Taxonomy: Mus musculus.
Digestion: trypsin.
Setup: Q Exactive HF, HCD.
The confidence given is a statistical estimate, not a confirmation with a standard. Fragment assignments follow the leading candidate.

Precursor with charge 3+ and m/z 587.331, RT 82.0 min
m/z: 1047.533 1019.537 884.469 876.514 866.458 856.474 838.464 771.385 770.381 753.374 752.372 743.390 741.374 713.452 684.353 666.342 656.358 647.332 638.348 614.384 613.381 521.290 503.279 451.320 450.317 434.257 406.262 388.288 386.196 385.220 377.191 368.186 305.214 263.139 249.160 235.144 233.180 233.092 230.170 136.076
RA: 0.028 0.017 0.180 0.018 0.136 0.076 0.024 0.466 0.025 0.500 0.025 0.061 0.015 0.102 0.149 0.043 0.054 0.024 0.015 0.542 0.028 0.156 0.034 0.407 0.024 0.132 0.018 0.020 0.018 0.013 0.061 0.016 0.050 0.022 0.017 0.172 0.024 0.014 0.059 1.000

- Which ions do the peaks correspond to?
  y(1) 451.320, y(2) 614.384, y(3) 713.452, y(4) 876.514, b(1) 434.257, b(2) 521.290, b(3) 684.353, b(4) 771.385, b(5) 884.469, b(6) 1047.533, b(2)-H2O 503.279, b(3)-H2O 666.342, b(4)-H2O 753.374, b(5)-H2O 866.458, a(1) 406.262, a(3) 656.358, a(4) 743.390, a(5) 856.474, a(6) 1019.537, int YV-CO 235.144, int YV 263.139, Imm-Y 136.076, tag ion 305.214

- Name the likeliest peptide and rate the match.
  (tmtpro)-ESYSIYVYK(tmtpro) - confident

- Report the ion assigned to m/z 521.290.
  The peak at m/z 521.290 is b(2): the first 2 residues (ES), charge 1+.